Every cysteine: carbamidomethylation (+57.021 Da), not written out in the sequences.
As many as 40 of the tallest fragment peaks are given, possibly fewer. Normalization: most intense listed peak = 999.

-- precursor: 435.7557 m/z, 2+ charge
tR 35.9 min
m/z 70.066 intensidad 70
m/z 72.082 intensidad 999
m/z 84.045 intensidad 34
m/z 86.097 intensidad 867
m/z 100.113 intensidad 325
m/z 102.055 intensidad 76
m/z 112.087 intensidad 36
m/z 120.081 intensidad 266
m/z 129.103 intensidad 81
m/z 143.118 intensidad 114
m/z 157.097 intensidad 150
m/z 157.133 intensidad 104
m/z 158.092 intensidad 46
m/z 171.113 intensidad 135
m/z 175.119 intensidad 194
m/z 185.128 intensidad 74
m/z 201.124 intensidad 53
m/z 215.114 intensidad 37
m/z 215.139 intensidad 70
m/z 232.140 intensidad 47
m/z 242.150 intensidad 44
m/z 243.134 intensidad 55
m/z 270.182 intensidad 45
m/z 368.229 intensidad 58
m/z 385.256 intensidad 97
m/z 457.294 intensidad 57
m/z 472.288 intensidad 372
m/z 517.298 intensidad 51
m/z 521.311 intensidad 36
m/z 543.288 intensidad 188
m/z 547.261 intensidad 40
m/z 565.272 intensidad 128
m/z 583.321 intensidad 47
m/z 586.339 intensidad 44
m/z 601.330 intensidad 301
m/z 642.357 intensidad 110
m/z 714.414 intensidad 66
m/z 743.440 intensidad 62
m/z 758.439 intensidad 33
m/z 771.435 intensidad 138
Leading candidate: VGLESPLR, almost certain, 99%
Calculated monoisotopic mass: 869.4971 Da
Share of listed intensity explained: 70%
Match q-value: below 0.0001
Protein's organism: Frankia alni
Stretches of unproven order: P6-L7
Ions assigned:
72.082	immonium V
86.097	immonium L/I
472.288	y4
601.330	y5
175.119	y1
157.097	b2
771.435	y7
171.113	int. GL
143.118	int. GL-CO
385.256	y3
129.103	a2
102.055	immonium E
70.066	immonium P
215.139	int. LE-CO
714.414	y6
368.229	y3-NH3
243.134	int. LE
583.321	y5-H2O
158.092	y1-NH3
270.182	b3
112.087	immonium R-NH3
84.045	immonium E-H2O

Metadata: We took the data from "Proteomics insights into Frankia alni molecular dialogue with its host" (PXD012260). The specimen is from Frankia alni ACN14a. Conditions of this sample: strain: ACN14a. The digesting enzyme was trypsin. Instrument = Q Exactive.